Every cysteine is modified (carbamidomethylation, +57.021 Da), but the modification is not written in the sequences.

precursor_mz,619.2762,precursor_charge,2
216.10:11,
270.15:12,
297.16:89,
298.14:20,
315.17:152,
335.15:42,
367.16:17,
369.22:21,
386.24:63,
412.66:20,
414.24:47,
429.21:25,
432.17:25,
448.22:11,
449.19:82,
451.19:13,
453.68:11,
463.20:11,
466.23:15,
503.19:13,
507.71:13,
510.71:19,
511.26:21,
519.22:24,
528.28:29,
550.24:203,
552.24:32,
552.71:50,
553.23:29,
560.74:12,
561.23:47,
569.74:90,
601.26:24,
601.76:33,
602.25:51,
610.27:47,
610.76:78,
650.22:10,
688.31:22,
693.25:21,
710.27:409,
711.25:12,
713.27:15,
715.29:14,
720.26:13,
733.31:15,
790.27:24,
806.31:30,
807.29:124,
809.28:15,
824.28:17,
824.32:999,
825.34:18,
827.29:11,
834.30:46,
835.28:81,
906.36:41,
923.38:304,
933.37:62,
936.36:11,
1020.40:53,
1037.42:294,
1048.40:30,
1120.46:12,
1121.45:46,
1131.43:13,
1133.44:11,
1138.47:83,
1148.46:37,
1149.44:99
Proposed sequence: VTNVNCTNCR
Assignment confidence: very high
Elemental formula: C46H80N18O18S2; Share of listed intensity explained: 80%; Bonds covered: 8 of 9; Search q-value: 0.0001
Assignments: 216.10 [int TN]; 297.16 [b3-H2O]; 298.14 [b3-NH3]; 315.17 [b3]; 335.15 [y2]; 386.24 [a4]; 412.66 [y6(2+)]; 414.24 [b4]; 429.21 [int TNVN]; 432.17 [y3-NH3]; 449.19 [y3]; 453.68 [y7-NH3(2+)]; 510.71 [y8-NH3(2+)]; 511.26 [b5-NH3]; 519.22 [y8(2+)]; 528.28 [b5]; 550.24 [y4]; 560.74 [y9-H2O(2+)]; 561.23 [y9-NH3(2+)]; 569.74 [y9(2+)]; 610.27 [precursor-H2O(2+)]; 610.76 [precursor-NH3(2+)]; 688.31 [b6]; 693.25 [y5-NH3]; 710.27 [y5]; 806.31 [y6-H2O]; 807.29 [y6-NH3]; 824.32 [y6]; 906.36 [y7-NH3]; 923.38 [y7]; 1020.40 [y8-NH3]; 1037.42 [y8]; 1120.46 [y9-H2O]; 1121.45 [y9-NH3]; 1138.47 [y9]

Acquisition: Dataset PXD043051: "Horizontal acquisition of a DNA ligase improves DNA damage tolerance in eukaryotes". Sample source (organism): Adineta vaga. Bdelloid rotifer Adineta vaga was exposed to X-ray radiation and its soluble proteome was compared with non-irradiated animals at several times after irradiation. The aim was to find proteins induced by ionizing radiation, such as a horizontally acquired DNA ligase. Sample conditions: material: whole animal soluble protein extract. The digest was prepared with trypsin. MS instrument: timsTOF Pro.